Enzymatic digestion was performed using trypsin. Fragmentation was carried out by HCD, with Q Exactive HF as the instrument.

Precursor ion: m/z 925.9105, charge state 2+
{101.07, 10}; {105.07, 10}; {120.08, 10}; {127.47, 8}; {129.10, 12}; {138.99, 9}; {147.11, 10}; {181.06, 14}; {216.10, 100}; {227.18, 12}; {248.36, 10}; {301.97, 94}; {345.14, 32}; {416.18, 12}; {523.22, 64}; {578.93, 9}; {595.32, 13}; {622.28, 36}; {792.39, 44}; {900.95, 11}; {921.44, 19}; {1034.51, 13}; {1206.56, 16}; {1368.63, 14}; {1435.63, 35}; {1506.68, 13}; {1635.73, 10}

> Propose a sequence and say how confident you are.
SQEANDGDIEGIVC[+57.0215]TDK
Chance of being right: 99%

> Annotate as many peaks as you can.
147.11	y1
523.22	y4
622.28	y5
792.39	y7
921.44	y8
1034.51	y9
1206.56	y11
1435.63	y13
1506.68	y14
1635.73	y15
216.10	b2
345.14	b3
416.18	b4
129.10	y1-H2O
101.07	imm. Q